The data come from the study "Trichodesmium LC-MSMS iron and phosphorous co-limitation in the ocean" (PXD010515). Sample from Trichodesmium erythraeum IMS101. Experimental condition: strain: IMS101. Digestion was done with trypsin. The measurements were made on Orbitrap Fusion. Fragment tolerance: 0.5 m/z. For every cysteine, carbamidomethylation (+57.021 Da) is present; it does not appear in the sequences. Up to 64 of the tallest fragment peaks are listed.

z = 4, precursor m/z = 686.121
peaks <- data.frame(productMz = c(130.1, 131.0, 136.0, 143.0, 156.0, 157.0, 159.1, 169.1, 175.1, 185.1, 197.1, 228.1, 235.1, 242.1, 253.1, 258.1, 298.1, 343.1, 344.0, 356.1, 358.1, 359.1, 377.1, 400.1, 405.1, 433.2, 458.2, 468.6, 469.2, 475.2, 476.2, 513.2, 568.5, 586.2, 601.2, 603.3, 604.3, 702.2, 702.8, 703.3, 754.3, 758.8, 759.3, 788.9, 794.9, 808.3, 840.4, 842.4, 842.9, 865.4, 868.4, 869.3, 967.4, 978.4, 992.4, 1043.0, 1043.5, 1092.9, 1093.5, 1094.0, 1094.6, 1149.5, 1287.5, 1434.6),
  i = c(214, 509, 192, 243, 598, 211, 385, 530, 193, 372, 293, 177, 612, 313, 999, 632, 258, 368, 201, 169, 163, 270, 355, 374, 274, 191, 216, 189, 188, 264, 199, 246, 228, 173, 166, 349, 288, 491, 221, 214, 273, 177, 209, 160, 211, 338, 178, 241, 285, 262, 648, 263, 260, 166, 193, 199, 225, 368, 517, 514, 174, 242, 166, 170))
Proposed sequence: SATTPVTTSLVHLFHGNLYVQVQTK
Confidence: 0.99
Modified residues: none; Cleavages seen: 12 of 24; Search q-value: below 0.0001; Source protein: Hemolysin-type calcium-binding region (Tery_0419, Q119E3); Taxon: Trichodesmium erythraeum; Measured neutral mass: 2740.455 Da
Fragment annotation: 130.1 = y1-NH3 | 131.0 = a2 | 136.0 = immonium Y | 159.1 = b2 | 242.1 = b3-H2O | 343.1 = b4-H2O | 358.1 = y3-H2O | 359.1 = y3-NH3 | 433.2 = y7++ | 458.2 = b5 | 475.2 = y4 | 586.2 = y5-NH3 | 603.3 = y5 | 702.2 = y6 | 759.3 = b8 | 842.9 = y14++ | 865.4 = y7 | 978.4 = y8 | 992.4 = y17++ | 1043.0 = y18++ | 1093.5 = y19++ | 1149.5 = y10